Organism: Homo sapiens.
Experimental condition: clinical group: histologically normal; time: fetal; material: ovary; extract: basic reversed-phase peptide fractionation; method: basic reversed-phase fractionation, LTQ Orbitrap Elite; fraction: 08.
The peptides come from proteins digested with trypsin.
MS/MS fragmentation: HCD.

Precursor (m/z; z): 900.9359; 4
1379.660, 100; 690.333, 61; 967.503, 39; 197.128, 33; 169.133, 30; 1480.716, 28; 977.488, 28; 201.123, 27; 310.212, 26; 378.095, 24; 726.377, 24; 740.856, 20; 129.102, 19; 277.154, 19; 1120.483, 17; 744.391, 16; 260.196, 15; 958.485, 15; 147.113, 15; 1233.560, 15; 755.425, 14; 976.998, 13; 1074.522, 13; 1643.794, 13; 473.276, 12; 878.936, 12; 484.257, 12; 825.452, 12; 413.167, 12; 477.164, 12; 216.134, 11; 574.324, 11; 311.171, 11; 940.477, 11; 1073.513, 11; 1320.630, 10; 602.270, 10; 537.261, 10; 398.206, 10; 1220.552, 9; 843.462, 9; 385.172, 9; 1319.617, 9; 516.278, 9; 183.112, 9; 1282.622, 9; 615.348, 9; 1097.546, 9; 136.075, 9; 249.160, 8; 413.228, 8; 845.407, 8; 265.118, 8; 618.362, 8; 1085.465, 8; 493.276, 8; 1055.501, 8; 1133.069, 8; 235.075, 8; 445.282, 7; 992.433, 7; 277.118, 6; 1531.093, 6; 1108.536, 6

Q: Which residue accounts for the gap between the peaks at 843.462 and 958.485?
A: A residue mass of 115.027, that of aspartate (D), matches the observed gap of 115.023.

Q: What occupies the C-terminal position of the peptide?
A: The residue is lysine (K).

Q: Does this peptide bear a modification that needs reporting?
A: Yes (oxidation on M11 and carbamidomethylation on C28).

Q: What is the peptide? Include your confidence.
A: EVSKSNVVDDM[Oxidation]VQSNPVLYTPGEEPDHC[Carbamidomethyl]VVIK (99%)

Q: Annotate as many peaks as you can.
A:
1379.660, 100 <y12>; 690.333, 61 <y12 2+>; 967.503, 39 <y8>; 197.128, 33 <int(PV)>; 169.133, 30 <int(PV-CO)>; 1480.716, 28 <y13>; 977.488, 28 <?>; 201.123, 27 <a2>; 310.212, 26 <int(PVL)>; 378.095, 24 <int(DDM[Oxidation])>; 726.377, 24 <b7-H2O>; 740.856, 20 <y13 2+>; 129.102, 19 <y1-H2O>; 277.154, 19 <int(LY)>; 1120.483, 17 <?>; 744.391, 16 <b7>; 260.196, 15 <y2>; 958.485, 15 <b9>; 147.113, 15 <y1>; 1233.560, 15 <?>; 755.425, 14 <y6>; 976.998, 13 <y17 2+>; 1074.522, 13 <b10 isotope>; 1643.794, 13 <y14>; 473.276, 12 <int(PVLY)>; 878.936, 12 <y15 2+>; 484.257, 12 <y8 2+>; 825.452, 12 <b8-H2O>; 413.167, 12 <int(PGEE)>; 477.164, 12 <int(VDDM[Oxidation])>; 216.134, 11 <int(SK)>; 574.324, 11 <int(PVLYT)>; 311.171, 11 <int(NPV)>; 940.477, 11 <b9-H2O>; 1073.513, 11 <b10>; 1320.630, 10 <b12 isotope>; 602.270, 10 <b11-NH3 2+>; 537.261, 10 <b10 2+>; 398.206, 10 <int(SNPV)>; 1220.552, 9 <b11>; 843.462, 9 <b8>; 385.172, 9 <int(TPGE)>; 1319.617, 9 <b12>; 516.278, 9 <?>; 183.112, 9 <?>; 1282.622, 9 <y11>; 615.348, 9 <?>; 1097.546, 9 <?>; 136.075, 9 <imm(Y)>; 249.160, 8 <int(LY-CO)>; 413.228, 8 <b8-H2O 2+>; 845.407, 8 <?>; 265.118, 8 <int(YT)>; 618.362, 8 <y5>; 1085.465, 8 <?>; 493.276, 8 <?>; 1055.501, 8 <b10-H2O>; 1133.069, 8 <?>; 235.075, 8 <?>; 445.282, 7 <?>; 992.433, 7 <?>; 277.118, 6 <?>; 1531.093, 6 <?>; 1108.536, 6 <?>